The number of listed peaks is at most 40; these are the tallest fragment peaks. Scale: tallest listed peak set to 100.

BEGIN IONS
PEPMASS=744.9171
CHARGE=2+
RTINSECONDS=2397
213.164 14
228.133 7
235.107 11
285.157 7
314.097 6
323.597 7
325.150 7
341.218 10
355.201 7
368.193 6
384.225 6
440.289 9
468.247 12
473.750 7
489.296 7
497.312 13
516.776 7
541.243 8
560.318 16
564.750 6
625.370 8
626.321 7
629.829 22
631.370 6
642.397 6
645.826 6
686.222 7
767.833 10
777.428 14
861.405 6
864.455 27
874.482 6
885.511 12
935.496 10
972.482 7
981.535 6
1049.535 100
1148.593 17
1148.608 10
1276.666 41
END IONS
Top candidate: LVQVGGASFAEALAR (prob. 99%)
Modified residues: none
Formula: C66H109N19O20
Monoisotopic mass: 1487.8096 Da
Share of listed intensity explained: 64%
Bond coverage: 7 of 14
Protein match: EntE, 2,3-dihydroxybenzoate-AMP ligase (entE, Q57A67)
Residues: 306-320
Organism: Brucella abortus
Neutral mass: 1487.820 Da
Residues the ladder does not order: L1-V2, F9-R15
Fragment annotation: 777.428 [y(7)], 864.455 [y(8)], 935.496 [y(9)], 468.247 [y(9)^2], 1049.535 [y(11)], 1148.608 [y(12)], 1276.666 [y(13)], 213.164 [b(2)], 341.218 [b(3)], 440.289 [b(4)], 497.312 [b(5)], 625.370 [b(7)], 629.829 [y(13)-H2O^2], 228.133 [int(VQ)], 235.107 [int(SF)], 285.157 [int(QVG)], 384.225 [int(VQVG)]

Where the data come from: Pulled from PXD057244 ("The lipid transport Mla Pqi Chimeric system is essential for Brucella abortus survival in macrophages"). The sample was sourced from Brucella abortus. Peptides were produced with trypsin as the protease. Instrument | timsTOF Pro.